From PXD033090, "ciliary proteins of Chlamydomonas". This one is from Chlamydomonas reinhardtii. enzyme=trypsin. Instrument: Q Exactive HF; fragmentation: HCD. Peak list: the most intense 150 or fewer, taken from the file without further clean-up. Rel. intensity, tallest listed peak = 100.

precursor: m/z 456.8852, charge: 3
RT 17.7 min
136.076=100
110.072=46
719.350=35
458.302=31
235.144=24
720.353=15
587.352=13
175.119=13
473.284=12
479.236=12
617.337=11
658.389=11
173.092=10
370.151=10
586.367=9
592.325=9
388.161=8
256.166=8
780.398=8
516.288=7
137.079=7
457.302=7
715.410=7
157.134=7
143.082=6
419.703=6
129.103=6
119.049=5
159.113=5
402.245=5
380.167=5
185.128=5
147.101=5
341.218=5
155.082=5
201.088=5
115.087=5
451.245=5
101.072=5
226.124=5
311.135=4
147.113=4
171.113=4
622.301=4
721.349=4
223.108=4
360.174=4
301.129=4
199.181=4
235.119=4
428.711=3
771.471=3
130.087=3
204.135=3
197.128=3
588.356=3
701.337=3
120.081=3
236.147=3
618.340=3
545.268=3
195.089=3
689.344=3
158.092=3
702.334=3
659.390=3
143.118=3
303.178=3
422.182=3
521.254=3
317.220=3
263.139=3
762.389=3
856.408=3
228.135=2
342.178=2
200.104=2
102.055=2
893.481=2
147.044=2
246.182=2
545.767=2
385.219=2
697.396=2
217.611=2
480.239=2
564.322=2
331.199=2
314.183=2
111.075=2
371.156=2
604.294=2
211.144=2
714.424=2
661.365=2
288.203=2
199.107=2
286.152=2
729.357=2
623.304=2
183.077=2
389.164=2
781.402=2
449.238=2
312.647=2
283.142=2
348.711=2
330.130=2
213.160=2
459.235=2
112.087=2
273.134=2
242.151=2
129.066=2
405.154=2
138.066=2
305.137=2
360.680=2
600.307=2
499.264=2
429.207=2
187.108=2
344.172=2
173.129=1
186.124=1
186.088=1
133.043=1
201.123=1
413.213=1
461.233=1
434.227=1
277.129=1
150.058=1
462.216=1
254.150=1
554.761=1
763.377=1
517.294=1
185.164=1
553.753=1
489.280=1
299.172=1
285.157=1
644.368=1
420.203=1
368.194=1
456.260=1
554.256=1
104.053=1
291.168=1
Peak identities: {"110.072": "H immonium", "111.075": "H immonium 13C", "112.087": "R-NH3 immonium", "133.043": "C(cam) immonium", "136.076": "Y immonium", "137.079": "Y immonium 13C", "158.092": "y_1-NH3", "159.113": "int VS-CO", "171.113": "int PT-CO", "173.129": "int TV-CO", "175.119": "y_1", "187.108": "int VS", "199.107": "int PT", "201.123": "int TV", "235.119": "int HP", "235.144": "a_2", "236.147": "a_2 13C", "263.139": "b_2", "273.134": "int YH-CO", "301.129": "int YH", "360.174": "y_6^2+", "360.680": "y_6^2+ 13C", "370.151": "int SYH-H2O", "371.156": "int SYH-H2O 13C", "388.161": "int SYH", "389.164": "int SYH 13C", "405.154": "y_3-NH3", "419.703": "y_7-H2O^2+", "420.203": "y_7-H2O^2+ 13C", "422.182": "y_3", "428.711": "y_7^2+", "521.254": "y_4", "553.753": "y_9^2+", "554.256": "y_9^2+ 13C", "554.761": "y_9^2+ 13C2", "604.294": "y_5-H2O", "622.301": "y_5", "623.304": "y_5 13C", "701.337": "y_6-H2O", "702.334": "y_6-H2O 13C", "719.350": "y_6", "720.353": "y_6 13C", "856.408": "y_7"}
Putative IDs:
1) YVSYHPTVSC(+57.02)R 99%
Chemical formula: C60H89N17O18S
Theoretical neutral mass: 1367.6292 Da
Share of listed intensity explained: 46%
Cleavages seen: 7 of 10
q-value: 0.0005
Source protein: PPM-type phosphatase domain-containing protein (CHLRE_08g358616v5, A0A2K3DGC8)
Species: Chlamydomonas reinhardtii
Order not fixed by the main ion series: Y1-V2, S3-Y4, S9-C10